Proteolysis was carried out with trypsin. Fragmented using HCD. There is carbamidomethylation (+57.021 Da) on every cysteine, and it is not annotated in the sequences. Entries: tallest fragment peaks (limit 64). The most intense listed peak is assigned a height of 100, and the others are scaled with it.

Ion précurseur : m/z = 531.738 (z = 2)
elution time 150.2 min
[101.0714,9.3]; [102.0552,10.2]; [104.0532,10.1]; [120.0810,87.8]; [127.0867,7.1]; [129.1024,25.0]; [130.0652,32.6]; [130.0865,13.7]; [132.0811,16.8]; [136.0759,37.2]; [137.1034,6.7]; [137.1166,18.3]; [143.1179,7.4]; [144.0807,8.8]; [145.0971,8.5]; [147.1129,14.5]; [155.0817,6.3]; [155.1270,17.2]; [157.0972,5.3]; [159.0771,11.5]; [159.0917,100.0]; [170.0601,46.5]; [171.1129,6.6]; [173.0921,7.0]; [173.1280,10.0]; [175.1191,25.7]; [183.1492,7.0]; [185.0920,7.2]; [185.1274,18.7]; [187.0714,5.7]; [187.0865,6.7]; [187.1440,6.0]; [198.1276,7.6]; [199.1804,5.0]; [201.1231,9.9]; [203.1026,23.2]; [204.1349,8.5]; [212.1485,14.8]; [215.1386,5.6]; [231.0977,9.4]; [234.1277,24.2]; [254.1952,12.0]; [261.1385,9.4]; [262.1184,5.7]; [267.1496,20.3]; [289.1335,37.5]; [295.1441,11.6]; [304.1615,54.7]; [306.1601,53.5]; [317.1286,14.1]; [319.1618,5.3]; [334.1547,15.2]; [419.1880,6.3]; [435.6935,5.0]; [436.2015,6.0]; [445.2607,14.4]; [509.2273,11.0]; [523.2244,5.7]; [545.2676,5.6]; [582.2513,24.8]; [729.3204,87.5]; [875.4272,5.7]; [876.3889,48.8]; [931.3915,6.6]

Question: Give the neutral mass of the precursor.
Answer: By the relation M = (m/z − 1.00728) × 2, M is 1061.461 Da.

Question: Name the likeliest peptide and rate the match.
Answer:
1. WFFYDER 0.99

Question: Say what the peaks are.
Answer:
159.0917,W immonium
120.0810,F immonium
729.3204,y5
304.1615,y2
306.1601,a2
876.3889,y6
136.0759,Y immonium
175.1191,y1
582.2513,y4
267.1496,FF-CO internal
334.1547,b2
295.1441,FF internal
102.0552,E immonium
419.1880,y3
523.2244,p-NH3²⁺

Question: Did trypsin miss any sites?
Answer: There are none.